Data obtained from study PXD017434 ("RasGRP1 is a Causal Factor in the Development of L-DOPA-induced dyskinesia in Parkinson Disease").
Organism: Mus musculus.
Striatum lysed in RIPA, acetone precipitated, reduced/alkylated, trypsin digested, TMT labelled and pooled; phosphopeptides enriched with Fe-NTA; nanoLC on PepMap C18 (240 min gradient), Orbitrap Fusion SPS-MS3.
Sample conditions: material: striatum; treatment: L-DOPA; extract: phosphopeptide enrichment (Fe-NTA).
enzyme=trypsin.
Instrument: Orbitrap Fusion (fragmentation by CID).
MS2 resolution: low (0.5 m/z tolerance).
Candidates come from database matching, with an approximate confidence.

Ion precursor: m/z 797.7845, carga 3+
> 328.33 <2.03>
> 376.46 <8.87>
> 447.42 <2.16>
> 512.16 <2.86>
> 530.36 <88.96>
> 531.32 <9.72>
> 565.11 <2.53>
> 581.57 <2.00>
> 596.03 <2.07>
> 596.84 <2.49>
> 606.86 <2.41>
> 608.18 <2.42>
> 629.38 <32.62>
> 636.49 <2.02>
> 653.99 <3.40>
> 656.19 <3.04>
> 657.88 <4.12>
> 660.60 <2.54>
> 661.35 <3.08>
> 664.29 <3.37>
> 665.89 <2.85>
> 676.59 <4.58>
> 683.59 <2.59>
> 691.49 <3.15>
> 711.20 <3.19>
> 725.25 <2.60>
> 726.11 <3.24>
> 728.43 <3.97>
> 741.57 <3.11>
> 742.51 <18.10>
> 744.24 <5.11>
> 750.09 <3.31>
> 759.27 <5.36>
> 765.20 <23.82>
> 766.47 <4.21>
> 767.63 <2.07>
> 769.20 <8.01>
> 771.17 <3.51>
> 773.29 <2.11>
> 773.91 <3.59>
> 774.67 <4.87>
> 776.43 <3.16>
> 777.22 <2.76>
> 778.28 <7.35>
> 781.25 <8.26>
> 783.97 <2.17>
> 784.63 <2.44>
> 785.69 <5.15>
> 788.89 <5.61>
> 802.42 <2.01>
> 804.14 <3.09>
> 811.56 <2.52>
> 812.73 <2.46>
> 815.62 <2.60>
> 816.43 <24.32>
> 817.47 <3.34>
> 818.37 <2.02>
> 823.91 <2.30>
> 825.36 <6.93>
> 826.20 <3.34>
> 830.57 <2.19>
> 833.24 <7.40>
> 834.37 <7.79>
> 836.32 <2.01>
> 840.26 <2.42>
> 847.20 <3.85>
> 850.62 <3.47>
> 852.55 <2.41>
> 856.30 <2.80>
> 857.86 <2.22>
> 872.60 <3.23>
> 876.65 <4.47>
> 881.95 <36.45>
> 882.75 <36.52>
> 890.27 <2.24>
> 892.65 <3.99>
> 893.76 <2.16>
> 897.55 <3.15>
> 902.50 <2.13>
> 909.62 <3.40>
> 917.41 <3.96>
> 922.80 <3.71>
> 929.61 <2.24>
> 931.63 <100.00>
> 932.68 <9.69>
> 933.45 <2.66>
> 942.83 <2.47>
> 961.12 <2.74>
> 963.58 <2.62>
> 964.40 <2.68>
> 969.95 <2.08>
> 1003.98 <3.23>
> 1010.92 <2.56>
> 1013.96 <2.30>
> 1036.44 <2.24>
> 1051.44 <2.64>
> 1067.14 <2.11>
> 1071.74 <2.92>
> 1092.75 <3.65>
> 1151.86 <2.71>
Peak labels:
- y1, 376.46
- y3, 530.36
- y4, 629.38
- y5, 742.51
- y8, 1071.74
- b13^2, 769.20
- b15^2, 881.95
- b16^2, 931.63
- b14-18^2, 816.43
- precursor-98^3, 765.20
- y3 M+1, 531.32
Candidate peptides: {"[TMT6plex]-RGS[Phospho]ALGIGAVEESLIVPGK[TMT6plex]": "high"}
Formula: C97[13C]8H182N25[15N]2O33P; Mass error: -1.0 ppm; Explained intensity: 52%; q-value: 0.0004; Protein's organism: Mus musculus; Observed mass: 2390.332 Da